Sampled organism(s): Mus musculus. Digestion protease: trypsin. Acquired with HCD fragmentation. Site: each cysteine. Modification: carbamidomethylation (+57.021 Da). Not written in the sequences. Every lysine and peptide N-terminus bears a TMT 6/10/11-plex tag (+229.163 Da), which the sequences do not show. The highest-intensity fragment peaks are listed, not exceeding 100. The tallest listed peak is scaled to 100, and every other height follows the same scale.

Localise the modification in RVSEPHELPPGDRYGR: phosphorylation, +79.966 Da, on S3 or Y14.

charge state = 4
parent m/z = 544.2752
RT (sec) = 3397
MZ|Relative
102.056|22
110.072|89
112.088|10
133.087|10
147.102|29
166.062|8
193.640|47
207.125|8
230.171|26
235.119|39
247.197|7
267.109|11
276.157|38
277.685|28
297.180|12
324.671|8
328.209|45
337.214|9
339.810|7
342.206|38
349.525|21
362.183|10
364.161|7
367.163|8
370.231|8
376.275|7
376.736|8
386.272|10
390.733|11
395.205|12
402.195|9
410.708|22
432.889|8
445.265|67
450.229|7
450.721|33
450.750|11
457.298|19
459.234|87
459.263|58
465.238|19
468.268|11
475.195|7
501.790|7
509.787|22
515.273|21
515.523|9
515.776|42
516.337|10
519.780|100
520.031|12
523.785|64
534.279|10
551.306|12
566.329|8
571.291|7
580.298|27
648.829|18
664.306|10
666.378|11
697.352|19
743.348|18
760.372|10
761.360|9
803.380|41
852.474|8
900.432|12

Evidence: y4++ at 276.157, y8++ at 459.234 and y9++ at 515.776. Fits S3. Does not fit Y14. The position is S3, as in RVS[+79.9663]EPHELPPGDRYGR.

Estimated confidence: 99%
Peak identities:
- 102.056: Imm-E
- 110.072: Imm-H
- 112.088: Imm-R-NH3
- 193.640: b1++
- 207.125: PH-CO internal
- 230.171: whole tag
- 235.119: PH internal
- 267.109: HE internal
- 276.157: y4++
- 277.685: b3-H3PO4++
- 342.206: b4-H3PO4++
- 362.183: y6++
- 364.161: EPH internal
- 367.163: PPGD internal
- 386.272: b1
- 390.733: b5-H3PO4++
- 395.205: y3
- 402.195: y7-NH3++
- 410.708: y7++
- 432.889: y11+++
- 450.229: y8-H2O++
- 450.721: y8-NH3++
- 459.234: y8++
- 459.263: b6-H3PO4++
- 465.238: y12+++
- 515.776: y9++
- 519.780: prec-H3PO4++++
- 520.031: prec-H3PO4++++ iso1
- 523.785: b7-H3PO4++
- 534.279: y4-NH3
- 551.306: y4
- 571.291: y10-H2O++
- 580.298: y10++
- 648.829: y11++
- 697.352: y12++
- 803.380: y7-NH3
- 900.432: y8-NH3